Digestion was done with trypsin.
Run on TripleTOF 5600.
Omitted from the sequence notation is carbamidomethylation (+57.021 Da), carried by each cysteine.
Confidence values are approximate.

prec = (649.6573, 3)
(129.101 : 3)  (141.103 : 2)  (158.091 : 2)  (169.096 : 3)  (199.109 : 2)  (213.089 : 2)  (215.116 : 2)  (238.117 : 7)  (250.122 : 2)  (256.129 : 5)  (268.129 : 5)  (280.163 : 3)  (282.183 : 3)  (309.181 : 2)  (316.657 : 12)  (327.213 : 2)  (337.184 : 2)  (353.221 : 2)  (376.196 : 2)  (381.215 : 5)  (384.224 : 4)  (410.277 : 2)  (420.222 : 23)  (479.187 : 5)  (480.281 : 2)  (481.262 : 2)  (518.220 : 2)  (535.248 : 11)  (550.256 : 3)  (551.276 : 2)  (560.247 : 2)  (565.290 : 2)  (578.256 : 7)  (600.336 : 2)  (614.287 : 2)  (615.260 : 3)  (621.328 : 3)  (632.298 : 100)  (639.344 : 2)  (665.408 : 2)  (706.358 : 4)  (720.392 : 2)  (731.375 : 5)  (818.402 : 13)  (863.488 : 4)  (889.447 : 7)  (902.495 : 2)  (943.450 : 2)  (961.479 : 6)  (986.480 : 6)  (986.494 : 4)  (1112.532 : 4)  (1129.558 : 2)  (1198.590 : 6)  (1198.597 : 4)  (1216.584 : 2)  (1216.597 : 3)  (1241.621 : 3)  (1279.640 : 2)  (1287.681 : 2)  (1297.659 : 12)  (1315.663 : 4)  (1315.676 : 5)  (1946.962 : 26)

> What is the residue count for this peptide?
19 amino acid residues.

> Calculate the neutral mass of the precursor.
1945.950 Da, where the mass equals 3 times (m/z − 1.00728).

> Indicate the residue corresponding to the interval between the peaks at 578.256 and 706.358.
That is a gap of 128.102, so it matches lysine (K) (residue mass 128.095).

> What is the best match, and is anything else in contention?
TPS[+79.9663]LVKPSAPASVPDSTGR (prob. 0.85); T[+79.9663]PSLVKPSAPASVPDSTGR (prob. 0.10)
Too few site-determining ions to place the modification firmly.

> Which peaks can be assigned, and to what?
- int AP-CO, 141.103
- y1-NH3, 158.091
- int AP, 169.096
- b2, 199.109
- int PD, 213.089
- y2-NH3, 215.116
- int PSA, 256.129
- y5²⁺, 268.129
- y6²⁺, 316.657
- b7-H3PO4²⁺, 353.221
- b4-H3PO4, 381.215
- int KPSA, 384.224
- y4, 420.222
- b4, 479.187
- b5-H3PO4, 480.281
- y5-NH3, 518.220
- y5, 535.248
- b5-H2O, 560.247
- b11²⁺, 565.290
- b5, 578.256
- y6-H2O, 614.287
- y6, 632.298
- b6, 706.358
- y7, 731.375
- y8, 818.402
- b9-H3PO4, 863.488
- y9, 889.447
- b9-H2O, 943.450
- b9, 961.479
- y10, 986.494
- b11-NH3, 1112.532
- b11, 1129.558
- b12-H2O, 1198.590
- b12, 1216.597
- y13, 1241.621
- a13, 1287.681
- b13-H2O, 1297.659
- b13, 1315.663
- parent, 1946.962

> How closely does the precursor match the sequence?
Against the calculated m/z of 649.6576, the error is -0.5 ppm.

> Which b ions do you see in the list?
b2, b4, b5, b6, b9, b11, b12 and b13.

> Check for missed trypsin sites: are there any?
Count: 0.

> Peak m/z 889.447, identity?
m/z 889.447: y9, the last 9 residues (ASVPDSTGR), charge 1+.